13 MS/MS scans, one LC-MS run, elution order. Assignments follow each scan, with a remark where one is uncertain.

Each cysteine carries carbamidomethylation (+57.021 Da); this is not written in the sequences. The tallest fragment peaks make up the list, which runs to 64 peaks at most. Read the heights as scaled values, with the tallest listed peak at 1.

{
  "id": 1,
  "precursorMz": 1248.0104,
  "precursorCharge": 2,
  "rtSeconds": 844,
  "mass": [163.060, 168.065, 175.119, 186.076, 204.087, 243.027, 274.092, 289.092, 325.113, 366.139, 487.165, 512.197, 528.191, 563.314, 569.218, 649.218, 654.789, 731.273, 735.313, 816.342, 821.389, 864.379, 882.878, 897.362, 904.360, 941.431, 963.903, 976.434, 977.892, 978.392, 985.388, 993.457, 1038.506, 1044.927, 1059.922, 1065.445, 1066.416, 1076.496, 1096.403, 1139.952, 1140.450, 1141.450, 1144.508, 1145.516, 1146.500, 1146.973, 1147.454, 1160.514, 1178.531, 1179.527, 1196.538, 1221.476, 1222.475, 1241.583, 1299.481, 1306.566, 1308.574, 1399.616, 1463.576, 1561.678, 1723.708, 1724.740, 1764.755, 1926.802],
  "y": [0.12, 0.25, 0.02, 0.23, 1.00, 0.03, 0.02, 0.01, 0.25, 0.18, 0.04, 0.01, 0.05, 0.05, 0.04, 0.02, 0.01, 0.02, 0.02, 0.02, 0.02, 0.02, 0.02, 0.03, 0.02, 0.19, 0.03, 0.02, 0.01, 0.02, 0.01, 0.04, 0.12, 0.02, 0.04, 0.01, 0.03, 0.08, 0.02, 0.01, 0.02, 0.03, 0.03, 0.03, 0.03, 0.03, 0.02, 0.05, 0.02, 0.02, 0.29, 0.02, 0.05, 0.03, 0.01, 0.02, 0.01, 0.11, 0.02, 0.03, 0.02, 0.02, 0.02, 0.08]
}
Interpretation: NNSDISSTR, glycosylated (about 1502 Da of glycan, composition uncertain) (confidence 90%)
Ions assigned: 168.065 is HexNAc-2H2O oxonium | 175.119 is y1+ | 186.076 is HexNAc-H2O oxonium | 204.087 is HexNAc oxonium | 366.139 is HexHexNAc oxonium | 528.191 is Hex2HexNAc oxonium | 563.314 is y5+ | 993.457 is Y0+ | 1196.538 is Y1+ | 1399.616 is Y2+ | 1561.678 is Y3+ | 1723.708 is Y4+

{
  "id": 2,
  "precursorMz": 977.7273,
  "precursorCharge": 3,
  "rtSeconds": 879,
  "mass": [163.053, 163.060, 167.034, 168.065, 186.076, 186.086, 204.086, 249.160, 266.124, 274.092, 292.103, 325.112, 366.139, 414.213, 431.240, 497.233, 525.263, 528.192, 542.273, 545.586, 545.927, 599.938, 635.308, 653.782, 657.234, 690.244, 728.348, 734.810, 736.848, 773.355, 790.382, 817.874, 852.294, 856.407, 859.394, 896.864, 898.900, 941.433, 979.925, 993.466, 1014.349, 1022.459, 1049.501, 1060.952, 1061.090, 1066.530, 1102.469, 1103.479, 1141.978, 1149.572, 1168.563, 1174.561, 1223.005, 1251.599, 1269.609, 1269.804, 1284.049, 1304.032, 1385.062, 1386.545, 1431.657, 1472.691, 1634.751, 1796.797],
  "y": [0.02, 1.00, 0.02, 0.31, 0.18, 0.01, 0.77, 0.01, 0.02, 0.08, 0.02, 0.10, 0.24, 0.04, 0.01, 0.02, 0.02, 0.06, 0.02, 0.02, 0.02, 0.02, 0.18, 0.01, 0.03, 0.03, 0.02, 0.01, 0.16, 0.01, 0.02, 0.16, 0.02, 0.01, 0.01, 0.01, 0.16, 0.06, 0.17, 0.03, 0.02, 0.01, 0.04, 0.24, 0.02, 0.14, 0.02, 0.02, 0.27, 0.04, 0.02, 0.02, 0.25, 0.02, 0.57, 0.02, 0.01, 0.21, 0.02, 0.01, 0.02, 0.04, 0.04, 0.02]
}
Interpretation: YIHQNYTK plus an N-glycan near 1865 Da; its composition is open (confidence 90%)
Ions assigned: 168.065 is HexNAc-2H2O oxonium | 186.076 is HexNAc-H2O oxonium | 204.086 is HexNAc oxonium | 249.160 is a2+ | 266.124 is int(HQ) | 366.139 is HexHexNAc oxonium | 414.213 is b3+ | 525.263 is y4+ | 528.192 is Hex2HexNAc oxonium | 542.273 is b4+ | 545.586 is Y3+++ | 635.308 is y5-H2O+ | 736.848 is Y2++ | 773.355 is y6-NH3+ | 790.382 is y6+ | 817.874 is Y3++ | 898.900 is Y4++ | 979.925 is Y5++ | 1066.530 is Y0+ | 1269.609 is Y1+ | 1472.691 is Y2+ | 1634.751 is Y3+ | 1796.797 is Y4+

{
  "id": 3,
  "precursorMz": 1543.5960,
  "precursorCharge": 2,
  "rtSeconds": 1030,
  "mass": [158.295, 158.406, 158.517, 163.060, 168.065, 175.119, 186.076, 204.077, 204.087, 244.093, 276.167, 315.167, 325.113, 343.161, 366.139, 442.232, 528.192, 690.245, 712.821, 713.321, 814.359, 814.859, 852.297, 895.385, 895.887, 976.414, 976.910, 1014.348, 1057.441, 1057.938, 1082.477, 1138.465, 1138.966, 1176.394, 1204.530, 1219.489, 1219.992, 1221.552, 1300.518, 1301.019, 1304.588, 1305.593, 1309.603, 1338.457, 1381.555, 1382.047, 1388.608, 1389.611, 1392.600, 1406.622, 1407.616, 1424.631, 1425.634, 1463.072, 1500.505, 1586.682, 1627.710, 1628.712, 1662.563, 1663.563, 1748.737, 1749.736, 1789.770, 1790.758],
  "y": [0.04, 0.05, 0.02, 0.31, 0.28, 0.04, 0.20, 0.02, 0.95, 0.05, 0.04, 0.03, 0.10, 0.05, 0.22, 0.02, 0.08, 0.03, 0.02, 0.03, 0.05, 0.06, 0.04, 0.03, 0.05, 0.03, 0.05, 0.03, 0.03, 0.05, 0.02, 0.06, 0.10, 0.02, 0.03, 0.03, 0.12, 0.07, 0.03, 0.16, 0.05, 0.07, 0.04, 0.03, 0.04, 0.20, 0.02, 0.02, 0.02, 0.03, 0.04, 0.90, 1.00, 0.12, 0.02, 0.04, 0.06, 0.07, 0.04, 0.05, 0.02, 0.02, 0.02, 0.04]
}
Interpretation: DAGVVCTNETR carrying about 1865 Da of N-glycan of unsettled composition (confidence 90%)
Ions assigned: 168.065 is HexNAc-2H2O oxonium | 175.119 is y1+ | 186.076 is HexNAc-H2O oxonium | 204.087 is HexNAc oxonium | 244.093 is b3+ | 276.167 is y2+ | 315.167 is a4+ | 343.161 is b4+ | 366.139 is HexHexNAc oxonium | 442.232 is b5+ | 528.192 is Hex2HexNAc oxonium | 712.821 is Y1++ | 713.321 is Y1++ isotope | 814.359 is Y2++ | 814.859 is Y2++ isotope | 895.385 is Y3++ | 895.887 is Y3++ isotope | 976.414 is Y4++ | 976.910 is Y4++ isotope | 1057.441 is Y5++ | 1057.938 is Y5++ isotope | 1221.552 is Y0+ | 1424.631 is Y1+ | 1425.634 is Y1+ isotope | 1627.710 is Y2+ | 1628.712 is Y2+ isotope | 1789.770 is Y3+ | 1790.758 is Y3+ isotope

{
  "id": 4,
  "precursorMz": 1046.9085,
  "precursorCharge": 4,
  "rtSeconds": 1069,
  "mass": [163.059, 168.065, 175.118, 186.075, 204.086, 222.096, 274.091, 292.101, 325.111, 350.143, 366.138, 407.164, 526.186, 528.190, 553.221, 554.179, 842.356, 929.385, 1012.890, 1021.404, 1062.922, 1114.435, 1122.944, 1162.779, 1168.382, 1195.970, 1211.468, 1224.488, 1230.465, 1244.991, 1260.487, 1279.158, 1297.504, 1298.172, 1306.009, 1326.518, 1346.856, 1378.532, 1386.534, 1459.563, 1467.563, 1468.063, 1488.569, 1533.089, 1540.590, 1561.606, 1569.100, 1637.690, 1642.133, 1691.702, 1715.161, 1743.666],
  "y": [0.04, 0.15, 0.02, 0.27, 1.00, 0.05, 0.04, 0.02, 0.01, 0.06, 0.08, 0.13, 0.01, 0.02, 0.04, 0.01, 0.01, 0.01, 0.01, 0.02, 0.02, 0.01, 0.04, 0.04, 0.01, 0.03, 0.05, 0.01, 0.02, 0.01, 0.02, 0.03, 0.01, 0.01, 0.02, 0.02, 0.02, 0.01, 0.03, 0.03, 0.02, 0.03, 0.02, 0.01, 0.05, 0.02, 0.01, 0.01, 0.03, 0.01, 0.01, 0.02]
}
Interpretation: DEGDHPN[Glycan:HexNAc6Hex3Fuc1NeuAc1]NSFSPCSAHDR via the M+1 peak (confidence 90%)
Ions assigned: 168.065 is HexNAc-2H2O oxonium | 175.118 is y1+ | 186.075 is HexNAc-H2O oxonium | 204.086 is HexNAc oxonium | 274.091 is NeuAc-H2O oxonium | 292.101 is NeuAc oxonium | 350.143 is int(DHP) | 366.138 is HexHexNAc oxonium | 407.164 is int(GDHP) | 526.186 is a5+ | 528.190 is Hex2HexNAc oxonium | 554.179 is b5+ | 842.356 is y7+ | 929.385 is y8+ | 1021.404 is Y0++ | 1122.944 is Y1++ | 1195.970 is Y1+Fuc++ | 1224.488 is Y2++ | 1297.504 is b12+ | 1386.534 is Y4++ | 1467.563 is Y5++ | 1468.063 is Y5++ isotope

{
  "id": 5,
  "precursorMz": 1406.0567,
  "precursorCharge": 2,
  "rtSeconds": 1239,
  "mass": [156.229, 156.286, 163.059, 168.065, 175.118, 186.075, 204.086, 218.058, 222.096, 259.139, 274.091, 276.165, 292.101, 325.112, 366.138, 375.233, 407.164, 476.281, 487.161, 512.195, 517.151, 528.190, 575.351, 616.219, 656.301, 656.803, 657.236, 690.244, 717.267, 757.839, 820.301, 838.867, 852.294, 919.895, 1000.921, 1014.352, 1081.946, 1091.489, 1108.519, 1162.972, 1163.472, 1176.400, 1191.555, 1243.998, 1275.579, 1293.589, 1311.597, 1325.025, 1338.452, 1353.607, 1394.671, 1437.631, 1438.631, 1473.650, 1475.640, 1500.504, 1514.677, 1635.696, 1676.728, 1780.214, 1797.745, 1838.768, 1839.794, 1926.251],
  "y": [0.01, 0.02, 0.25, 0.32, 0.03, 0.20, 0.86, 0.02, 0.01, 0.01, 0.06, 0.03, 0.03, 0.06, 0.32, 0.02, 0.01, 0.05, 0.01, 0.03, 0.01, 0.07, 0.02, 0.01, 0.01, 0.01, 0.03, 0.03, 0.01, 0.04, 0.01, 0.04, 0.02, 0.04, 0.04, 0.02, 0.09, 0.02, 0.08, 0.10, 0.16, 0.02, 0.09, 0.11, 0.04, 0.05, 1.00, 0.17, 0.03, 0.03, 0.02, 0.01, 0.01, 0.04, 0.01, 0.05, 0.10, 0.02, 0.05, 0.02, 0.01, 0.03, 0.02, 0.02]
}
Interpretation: GCMANVTVTR, glycosylated (about 1703 Da of glycan, composition uncertain) (confidence 90%)
Ions assigned: 168.065 is HexNAc-2H2O oxonium | 175.118 is y1+ | 186.075 is HexNAc-H2O oxonium | 204.086 is HexNAc oxonium | 218.058 is b2+ | 259.139 is y2-NH3+ | 276.165 is y2+ | 366.138 is HexHexNAc oxonium | 375.233 is y3+ | 476.281 is y4+ | 517.151 is b5-NH3+ | 528.190 is Hex2HexNAc oxonium | 575.351 is y5+ | 616.219 is b6-NH3+ | 656.301 is Y1++ | 656.803 is Y1++ isotope | 717.267 is b7-NH3+ | 757.839 is Y2++ | 838.867 is Y3++ | 919.895 is Y4++ | 1000.921 is Y5++ | 1108.519 is Y0+ | 1311.597 is Y1+ | 1514.677 is Y2+ | 1676.728 is Y3+ | 1838.768 is Y4+

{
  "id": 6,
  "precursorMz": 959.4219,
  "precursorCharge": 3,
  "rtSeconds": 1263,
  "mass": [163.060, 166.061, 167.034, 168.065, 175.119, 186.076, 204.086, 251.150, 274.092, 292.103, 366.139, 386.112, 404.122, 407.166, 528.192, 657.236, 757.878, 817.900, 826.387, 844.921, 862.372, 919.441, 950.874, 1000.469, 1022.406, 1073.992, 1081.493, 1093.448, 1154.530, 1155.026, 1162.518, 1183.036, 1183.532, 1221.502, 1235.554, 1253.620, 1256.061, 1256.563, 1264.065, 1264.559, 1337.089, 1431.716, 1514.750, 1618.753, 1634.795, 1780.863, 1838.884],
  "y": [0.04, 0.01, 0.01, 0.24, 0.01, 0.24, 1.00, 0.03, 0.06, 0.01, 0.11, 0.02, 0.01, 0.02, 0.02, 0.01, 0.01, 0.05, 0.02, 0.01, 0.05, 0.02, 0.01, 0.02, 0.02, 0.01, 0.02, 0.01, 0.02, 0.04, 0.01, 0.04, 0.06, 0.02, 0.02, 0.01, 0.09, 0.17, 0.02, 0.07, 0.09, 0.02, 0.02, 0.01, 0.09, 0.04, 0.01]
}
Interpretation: IHQNITYQVCR, glycosylated (about 1445 Da of glycan, composition uncertain) (confidence 90%)
Ions assigned: 168.065 is HexNAc-2H2O oxonium | 175.119 is y1+ | 186.076 is HexNAc-H2O oxonium | 204.086 is HexNAc oxonium | 251.150 is b2+ | 366.139 is HexHexNAc oxonium | 528.192 is Hex2HexNAc oxonium | 817.900 is Y1++ | 826.387 is y6+ | 919.441 is Y2++ | 1000.469 is Y3++ | 1081.493 is Y4++ | 1162.518 is Y5++ | 1431.716 is Y0+ | 1634.795 is Y1+ | 1780.863 is Y1+Fuc+

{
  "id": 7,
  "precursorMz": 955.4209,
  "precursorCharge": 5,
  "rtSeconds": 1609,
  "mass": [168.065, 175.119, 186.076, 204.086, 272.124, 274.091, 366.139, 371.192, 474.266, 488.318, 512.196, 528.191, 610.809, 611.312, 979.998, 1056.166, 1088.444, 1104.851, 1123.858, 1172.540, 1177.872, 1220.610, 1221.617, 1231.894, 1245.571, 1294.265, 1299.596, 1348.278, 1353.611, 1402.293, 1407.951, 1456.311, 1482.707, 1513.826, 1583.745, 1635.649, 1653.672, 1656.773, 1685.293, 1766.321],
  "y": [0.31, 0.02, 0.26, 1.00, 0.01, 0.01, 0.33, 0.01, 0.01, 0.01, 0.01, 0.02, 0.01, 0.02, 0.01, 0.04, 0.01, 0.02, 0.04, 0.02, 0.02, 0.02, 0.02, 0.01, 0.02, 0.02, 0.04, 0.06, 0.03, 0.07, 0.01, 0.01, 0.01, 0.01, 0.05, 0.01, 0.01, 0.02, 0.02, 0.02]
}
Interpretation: no peptide assigned

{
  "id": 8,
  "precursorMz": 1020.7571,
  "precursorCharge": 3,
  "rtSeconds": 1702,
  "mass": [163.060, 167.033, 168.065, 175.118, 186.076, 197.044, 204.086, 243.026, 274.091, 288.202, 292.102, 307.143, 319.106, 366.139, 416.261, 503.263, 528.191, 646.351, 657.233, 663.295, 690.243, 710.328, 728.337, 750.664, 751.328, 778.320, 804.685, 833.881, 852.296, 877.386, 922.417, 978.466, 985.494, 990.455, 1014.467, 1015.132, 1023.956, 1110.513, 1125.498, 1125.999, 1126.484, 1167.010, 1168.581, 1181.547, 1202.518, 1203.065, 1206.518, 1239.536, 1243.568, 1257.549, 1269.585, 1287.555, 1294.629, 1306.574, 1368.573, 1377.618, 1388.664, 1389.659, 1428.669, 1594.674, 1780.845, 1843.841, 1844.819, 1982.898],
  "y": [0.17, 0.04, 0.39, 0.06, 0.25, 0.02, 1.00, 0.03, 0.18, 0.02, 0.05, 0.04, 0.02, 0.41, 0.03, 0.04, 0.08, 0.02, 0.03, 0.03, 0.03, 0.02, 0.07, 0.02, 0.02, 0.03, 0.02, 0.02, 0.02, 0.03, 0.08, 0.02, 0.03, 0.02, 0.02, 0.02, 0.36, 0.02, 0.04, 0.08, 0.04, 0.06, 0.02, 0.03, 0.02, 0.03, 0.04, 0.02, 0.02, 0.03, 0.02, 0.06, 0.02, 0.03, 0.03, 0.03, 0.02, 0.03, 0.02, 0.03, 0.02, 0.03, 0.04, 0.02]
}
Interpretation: GTFTDCALANM[Oxidation]TEQIR carrying about 1216 Da of N-glycan of unsettled composition (confidence 90%)
Ions assigned: 168.065 is HexNAc-2H2O oxonium | 175.118 is y1+ | 186.076 is HexNAc-H2O oxonium | 204.086 is HexNAc oxonium | 288.202 is y2+ | 366.139 is HexHexNAc oxonium | 416.261 is y3+ | 528.191 is Hex2HexNAc oxonium | 646.351 is y5+ | 750.664 is Y2+++ | 804.685 is Y3+++ | 922.417 is Y0++ | 978.466 is y8+ | 1023.956 is Y1++ | 1125.498 is Y2++ | 1125.999 is Y2++ isotope | 1206.518 is Y3++ | 1287.555 is Y4++ | 1368.573 is Y5++ | 1843.841 is Y0+

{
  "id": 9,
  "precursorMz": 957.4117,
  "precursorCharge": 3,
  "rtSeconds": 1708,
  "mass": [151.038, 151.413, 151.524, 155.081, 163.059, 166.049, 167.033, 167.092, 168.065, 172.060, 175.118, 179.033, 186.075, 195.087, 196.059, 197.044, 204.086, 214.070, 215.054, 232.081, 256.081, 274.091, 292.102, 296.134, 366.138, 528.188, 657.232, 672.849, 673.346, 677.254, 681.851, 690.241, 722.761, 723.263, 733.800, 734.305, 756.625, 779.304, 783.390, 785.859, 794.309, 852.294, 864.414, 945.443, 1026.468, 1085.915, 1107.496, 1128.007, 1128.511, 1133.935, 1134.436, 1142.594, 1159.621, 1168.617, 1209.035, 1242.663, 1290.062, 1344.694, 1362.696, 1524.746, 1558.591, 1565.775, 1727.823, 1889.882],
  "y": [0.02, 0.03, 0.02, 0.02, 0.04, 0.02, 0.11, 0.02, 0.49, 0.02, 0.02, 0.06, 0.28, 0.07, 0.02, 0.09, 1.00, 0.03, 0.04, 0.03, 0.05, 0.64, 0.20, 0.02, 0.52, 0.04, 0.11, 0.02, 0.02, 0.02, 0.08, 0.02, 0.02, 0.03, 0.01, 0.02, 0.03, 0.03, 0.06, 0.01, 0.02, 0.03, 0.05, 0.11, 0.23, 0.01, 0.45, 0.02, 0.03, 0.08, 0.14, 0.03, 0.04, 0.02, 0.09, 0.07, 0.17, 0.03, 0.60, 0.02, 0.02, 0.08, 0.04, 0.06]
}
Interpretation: GHTLTLN[Glycan:HexNAc3Hex5NeuAc1]FTR (confidence 90%)
Mass error: +0.4 ppm
Ions assigned: 167.092 is a2+ | 168.065 is HexNAc-2H2O oxonium | 175.118 is y1+ | 186.075 is HexNAc-H2O oxonium | 195.087 is b2+ | 204.086 is HexNAc oxonium | 274.091 is NeuAc-H2O oxonium | 292.102 is NeuAc oxonium | 296.134 is b3+ | 366.138 is HexHexNAc oxonium | 528.188 is Hex2HexNAc oxonium | 657.232 is HexHexNAcNeuAc oxonium | 681.851 is Y1++ | 783.390 is Y2++ | 864.414 is Y3++ | 945.443 is Y4++ | 1026.468 is Y5++ | 1159.621 is Y0+ | 1362.696 is Y1+ | 1565.775 is Y2+ | 1727.823 is Y3+ | 1889.882 is Y4+

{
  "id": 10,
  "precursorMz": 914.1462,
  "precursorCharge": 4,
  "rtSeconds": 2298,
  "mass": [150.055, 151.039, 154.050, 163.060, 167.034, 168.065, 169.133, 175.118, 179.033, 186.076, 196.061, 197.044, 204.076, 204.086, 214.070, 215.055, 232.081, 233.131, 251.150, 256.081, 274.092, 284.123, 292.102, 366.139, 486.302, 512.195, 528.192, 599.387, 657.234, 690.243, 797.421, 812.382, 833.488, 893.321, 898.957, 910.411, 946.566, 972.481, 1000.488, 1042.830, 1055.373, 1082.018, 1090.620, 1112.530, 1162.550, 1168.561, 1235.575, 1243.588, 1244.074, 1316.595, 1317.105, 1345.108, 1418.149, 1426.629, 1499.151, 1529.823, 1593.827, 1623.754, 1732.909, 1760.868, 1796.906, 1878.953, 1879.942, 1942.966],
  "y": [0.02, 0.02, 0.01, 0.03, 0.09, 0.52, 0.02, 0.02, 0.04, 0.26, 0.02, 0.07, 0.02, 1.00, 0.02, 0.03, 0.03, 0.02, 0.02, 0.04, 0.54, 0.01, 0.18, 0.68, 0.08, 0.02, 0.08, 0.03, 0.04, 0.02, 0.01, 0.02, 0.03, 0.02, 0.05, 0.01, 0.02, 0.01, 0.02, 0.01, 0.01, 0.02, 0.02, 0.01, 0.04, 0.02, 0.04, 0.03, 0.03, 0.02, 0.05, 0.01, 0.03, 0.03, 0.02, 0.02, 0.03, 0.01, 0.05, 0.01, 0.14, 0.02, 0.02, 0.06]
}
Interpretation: M[Oxidation]IEN[Glycan:HexNAc4Hex5Fuc1NeuAc1]GSLSFLPTLR (confidence 90%)
Mass error: -0.7 ppm
Ions assigned: 168.065 is HexNAc-2H2O oxonium | 175.118 is y1+ | 186.076 is HexNAc-H2O oxonium | 204.086 is HexNAc oxonium | 233.131 is a2+ | 274.092 is NeuAc-H2O oxonium | 292.102 is NeuAc oxonium | 366.139 is HexHexNAc oxonium | 486.302 is y4+ | 512.195 is HexHexNAcFuc oxonium | 528.192 is Hex2HexNAc oxonium | 599.387 is y5+ | 657.234 is HexHexNAcNeuAc oxonium | 797.421 is Y0++ | 833.488 is y7+ | 898.957 is Y1++ | 946.566 is y8+ | 1000.488 is Y2++ | 1090.620 is y10+ | 1162.550 is Y4++ | 1243.588 is Y5++ | 1593.827 is Y0+ | 1796.906 is Y1+ | 1942.966 is Y1+Fuc+

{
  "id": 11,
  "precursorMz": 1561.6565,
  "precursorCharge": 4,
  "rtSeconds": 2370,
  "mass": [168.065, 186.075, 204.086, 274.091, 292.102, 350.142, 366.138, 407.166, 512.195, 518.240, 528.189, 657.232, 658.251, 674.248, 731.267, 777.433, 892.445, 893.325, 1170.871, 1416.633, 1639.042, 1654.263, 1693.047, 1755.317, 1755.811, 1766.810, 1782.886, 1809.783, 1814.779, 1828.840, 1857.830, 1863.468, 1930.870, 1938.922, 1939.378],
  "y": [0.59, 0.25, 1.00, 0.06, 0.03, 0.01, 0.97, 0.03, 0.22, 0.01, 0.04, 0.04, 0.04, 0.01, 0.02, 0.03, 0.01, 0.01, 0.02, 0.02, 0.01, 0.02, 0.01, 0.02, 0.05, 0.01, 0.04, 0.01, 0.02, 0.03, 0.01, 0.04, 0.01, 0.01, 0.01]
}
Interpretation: unassigned

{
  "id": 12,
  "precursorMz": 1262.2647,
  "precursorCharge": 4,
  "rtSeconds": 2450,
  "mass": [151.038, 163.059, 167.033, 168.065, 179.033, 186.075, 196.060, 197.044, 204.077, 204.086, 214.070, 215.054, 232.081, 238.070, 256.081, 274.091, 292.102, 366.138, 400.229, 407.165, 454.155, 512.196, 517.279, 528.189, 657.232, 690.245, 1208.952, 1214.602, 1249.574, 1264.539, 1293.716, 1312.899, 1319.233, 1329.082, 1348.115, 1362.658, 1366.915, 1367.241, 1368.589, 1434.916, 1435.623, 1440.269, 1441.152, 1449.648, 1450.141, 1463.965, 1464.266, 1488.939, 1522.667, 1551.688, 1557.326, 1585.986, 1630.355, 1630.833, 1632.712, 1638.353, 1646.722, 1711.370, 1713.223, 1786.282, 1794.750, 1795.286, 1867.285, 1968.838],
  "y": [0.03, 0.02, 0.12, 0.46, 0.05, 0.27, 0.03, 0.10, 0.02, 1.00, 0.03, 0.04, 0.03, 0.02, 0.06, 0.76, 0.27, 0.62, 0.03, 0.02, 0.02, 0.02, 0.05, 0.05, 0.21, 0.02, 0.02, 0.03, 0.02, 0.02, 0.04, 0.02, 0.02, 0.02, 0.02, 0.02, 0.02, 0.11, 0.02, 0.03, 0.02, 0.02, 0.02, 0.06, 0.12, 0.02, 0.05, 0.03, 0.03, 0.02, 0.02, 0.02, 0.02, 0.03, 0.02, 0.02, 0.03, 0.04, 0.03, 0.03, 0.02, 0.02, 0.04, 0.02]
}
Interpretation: unidentified

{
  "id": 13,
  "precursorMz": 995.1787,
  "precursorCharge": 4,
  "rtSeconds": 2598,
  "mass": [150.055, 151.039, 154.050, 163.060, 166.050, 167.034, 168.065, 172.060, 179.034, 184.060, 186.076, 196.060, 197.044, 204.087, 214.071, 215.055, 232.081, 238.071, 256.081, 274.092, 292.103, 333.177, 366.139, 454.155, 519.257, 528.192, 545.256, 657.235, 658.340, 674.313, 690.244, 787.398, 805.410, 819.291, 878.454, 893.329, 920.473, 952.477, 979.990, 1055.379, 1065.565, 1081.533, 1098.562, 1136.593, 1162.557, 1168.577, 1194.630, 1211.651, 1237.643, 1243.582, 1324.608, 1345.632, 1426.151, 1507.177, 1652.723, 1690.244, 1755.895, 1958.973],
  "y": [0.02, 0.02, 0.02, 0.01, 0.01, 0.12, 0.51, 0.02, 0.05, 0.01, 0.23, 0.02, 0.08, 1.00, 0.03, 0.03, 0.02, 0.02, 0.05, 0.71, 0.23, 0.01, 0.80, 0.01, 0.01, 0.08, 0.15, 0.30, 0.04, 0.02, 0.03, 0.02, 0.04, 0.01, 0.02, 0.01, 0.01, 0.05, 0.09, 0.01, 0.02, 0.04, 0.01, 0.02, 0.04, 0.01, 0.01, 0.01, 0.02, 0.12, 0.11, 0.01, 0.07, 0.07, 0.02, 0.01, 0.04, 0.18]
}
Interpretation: YLGNATAIFFLPDEGK with an N-glycan of about 2222 Da, composition not settled (confidence 90%)
Ions assigned: 168.065 is HexNAc-2H2O oxonium | 186.076 is HexNAc-H2O oxonium | 204.087 is HexNAc oxonium | 274.092 is NeuAc-H2O oxonium | 292.103 is NeuAc oxonium | 333.177 is y3+ | 366.139 is HexHexNAc oxonium | 519.257 is b5+ | 528.192 is Hex2HexNAc oxonium | 545.256 is y5+ | 657.235 is HexHexNAcNeuAc oxonium | 658.340 is y6+ | 674.313 is b7-NH3+ | 787.398 is b8-NH3+ | 805.410 is y7+ | 878.454 is Y0++ | 952.477 is y8+ | 979.990 is Y1++ | 1065.565 is y9+ | 1081.533 is b10-NH3+ | 1098.562 is b10+ | 1136.593 is y10+ | 1162.557 is Y3++ | 1194.630 is b11-NH3+ | 1211.651 is b11+ | 1237.643 is y11+ | 1243.582 is Y4++ | 1324.608 is Y5++ | 1755.895 is Y0+ | 1958.973 is Y1+

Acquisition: Digestion of the proteins employed trypsin. Fragmentation | HCD.